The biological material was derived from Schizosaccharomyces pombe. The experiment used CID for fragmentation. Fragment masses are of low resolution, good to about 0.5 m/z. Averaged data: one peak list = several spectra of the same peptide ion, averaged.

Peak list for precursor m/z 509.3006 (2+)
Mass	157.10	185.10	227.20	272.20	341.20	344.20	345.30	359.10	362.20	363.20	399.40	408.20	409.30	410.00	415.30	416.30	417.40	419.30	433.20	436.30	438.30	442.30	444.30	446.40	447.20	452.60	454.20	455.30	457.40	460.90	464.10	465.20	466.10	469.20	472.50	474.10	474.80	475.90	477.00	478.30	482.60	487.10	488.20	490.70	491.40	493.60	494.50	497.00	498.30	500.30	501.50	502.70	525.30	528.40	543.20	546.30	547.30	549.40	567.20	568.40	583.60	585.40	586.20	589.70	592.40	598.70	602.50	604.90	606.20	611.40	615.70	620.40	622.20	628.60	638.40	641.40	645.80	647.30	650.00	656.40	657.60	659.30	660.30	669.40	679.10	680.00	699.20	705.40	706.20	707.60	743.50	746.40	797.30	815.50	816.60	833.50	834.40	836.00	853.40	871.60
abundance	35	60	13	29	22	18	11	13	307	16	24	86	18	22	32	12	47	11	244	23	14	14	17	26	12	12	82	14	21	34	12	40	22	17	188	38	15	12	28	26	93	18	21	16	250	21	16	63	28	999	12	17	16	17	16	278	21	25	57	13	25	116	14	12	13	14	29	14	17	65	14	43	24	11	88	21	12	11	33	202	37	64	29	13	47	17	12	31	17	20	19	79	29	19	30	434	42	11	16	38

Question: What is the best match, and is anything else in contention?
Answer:
- ALSSLLASQK, high

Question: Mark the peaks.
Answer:
m/z 500.30: prec-H2O(2+)
m/z 833.50: y8
m/z 362.20: y3
m/z 546.30: y5
m/z 433.20: y4
m/z 656.40: b7
m/z 585.40: b6
m/z 638.40: b7-H2O
m/z 408.20: y8-H2O(2+)
m/z 454.20: b5-H2O
m/z 746.40: y7
m/z 659.30: y6
m/z 185.10: b2
m/z 834.40: y8 M+1
m/z 871.60: b9
m/z 657.60: b7 M+1
m/z 157.10: a2
m/z 415.30: y4-H2O
m/z 660.30: y6 M+1
m/z 272.20: b3
m/z 341.20: b4-H2O
m/z 547.30: y5 M+1
m/z 641.40: y6-H2O
m/z 363.20: y3 M+1
m/z 455.30: b5-H2O M+1
m/z 416.30: y4-H2O M+1

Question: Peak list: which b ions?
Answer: b2, b3, b6, b7 and b9.

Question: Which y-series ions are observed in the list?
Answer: y3, y4, y5, y6, y7 and y8.

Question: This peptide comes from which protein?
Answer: Signal recognition particle subunit srp72 (srp72, O59787), residues 251 to 260.

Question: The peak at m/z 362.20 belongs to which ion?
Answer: The annotation at m/z 362.20 is y3, which stands for the last 3 residues (SQK), charge 1+.